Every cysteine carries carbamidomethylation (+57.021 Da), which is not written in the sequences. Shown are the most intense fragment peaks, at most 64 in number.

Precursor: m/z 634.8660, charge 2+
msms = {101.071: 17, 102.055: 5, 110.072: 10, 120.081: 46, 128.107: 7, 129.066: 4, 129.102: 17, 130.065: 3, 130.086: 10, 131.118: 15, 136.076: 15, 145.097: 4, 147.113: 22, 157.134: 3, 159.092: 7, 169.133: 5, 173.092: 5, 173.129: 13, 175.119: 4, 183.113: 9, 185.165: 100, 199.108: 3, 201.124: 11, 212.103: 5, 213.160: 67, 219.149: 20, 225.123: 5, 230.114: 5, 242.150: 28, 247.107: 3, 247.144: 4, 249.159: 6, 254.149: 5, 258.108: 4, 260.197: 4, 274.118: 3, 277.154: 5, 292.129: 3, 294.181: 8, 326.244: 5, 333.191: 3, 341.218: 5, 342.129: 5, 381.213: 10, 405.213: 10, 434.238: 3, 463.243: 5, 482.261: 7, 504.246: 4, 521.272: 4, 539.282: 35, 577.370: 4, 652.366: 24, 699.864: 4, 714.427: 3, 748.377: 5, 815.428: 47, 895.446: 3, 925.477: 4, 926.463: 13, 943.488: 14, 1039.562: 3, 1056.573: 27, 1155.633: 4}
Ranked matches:
#1 IVLQYLGTSFK - very strong, 99%
PTMs: none; Calculated mass: 1267.7176 Da; Error: -0.1 ppm; From protein: Propionyl-CoA carboxylase alpha chain, mitochondrial (pcca, A0A8C4IAB3); Protein positions: 584-594; Protein's organism: Dicentrarchus labrax; Order taken from the database: none
Ions assigned:
a2 185.165
b2 213.160
y7 815.428
immonium F 120.081
y5 539.282
internal LQ 242.150
y9 1056.573
y6 652.366
y1 147.113
immonium Q 101.071
y1-H2O 129.102
immonium Y 136.076
y8 943.488
y8-NH3 926.463
internal LQY 405.213
y3 381.213
y1-NH3 130.086
y2 294.181
y4 482.261
internal VLQ 341.218
y2-NH3 277.154
y8-H2O++ 463.243
b3 326.244
y10 1155.633
y5-H2O 521.272
y8-H2O 925.477
internal QY 292.129

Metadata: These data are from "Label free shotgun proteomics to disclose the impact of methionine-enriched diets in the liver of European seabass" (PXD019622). The sample material stems from Dicentrarchus labrax. Sample details: material: liver; time: 85 days of feeding. The protease here was trypsin. Spectrometer: Q Exactive.